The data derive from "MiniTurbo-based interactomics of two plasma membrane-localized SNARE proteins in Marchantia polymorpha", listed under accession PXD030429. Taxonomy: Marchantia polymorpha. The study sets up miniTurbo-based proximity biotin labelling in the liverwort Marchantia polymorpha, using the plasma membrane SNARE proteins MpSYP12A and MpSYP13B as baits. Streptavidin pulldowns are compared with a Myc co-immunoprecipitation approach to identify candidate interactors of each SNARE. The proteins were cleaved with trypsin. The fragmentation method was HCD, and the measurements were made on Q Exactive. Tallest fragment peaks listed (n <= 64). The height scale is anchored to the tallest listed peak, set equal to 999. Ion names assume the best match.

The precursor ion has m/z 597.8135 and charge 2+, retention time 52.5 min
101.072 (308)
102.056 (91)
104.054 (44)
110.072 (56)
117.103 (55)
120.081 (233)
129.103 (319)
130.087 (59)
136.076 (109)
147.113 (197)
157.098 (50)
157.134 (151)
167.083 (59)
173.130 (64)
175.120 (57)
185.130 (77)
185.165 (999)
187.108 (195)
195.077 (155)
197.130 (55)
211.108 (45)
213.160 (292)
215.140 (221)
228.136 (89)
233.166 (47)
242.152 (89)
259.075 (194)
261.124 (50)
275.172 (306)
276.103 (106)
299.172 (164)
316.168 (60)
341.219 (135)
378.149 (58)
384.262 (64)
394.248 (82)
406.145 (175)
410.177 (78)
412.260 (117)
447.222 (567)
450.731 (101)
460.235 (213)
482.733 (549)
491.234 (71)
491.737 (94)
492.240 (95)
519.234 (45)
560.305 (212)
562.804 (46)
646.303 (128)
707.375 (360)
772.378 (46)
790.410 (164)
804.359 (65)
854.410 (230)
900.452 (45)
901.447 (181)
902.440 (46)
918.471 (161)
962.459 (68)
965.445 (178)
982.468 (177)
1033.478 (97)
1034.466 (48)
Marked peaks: 101.072 [immonium Q]; 104.054 [immonium M]; 120.081 [immonium F]; 129.103 [y1-H2O]; 130.087 [y1-NH3]; 147.113 [y1]; 185.165 [a2]; 213.160 [b2]; 228.136 [int VQ]; 275.172 [y3]; 276.103 [int QM[Oxidation]]; 341.219 [b3]; 447.222 [y5]; 482.733 [y9-H2O++]; 491.737 [y9++]; 492.240 [y9++ 13C]; 560.305 [y6]; 707.375 [y7]; 790.410 [y8-CH4SO]; 854.410 [y8]; 902.440 [b8-H2O]; 918.471 [y9-CH4SO]; 965.445 [y9-NH3]; 982.468 [y9]
Best match: LVQM[Oxidation]FIGDGAK
How sure: very high, 99%
PTMs: oxidation on M4; Mass error: +0.8 ppm; Backbone bonds with an ion: 7 of 10; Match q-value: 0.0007; Protein match: AAA+ ATPase domain-containing protein (AXG93_862s1010, A0A176WJA4); Position in protein: 241-251; Organism: Marchantia polymorpha; Peptide ends: one end was not made by the enzyme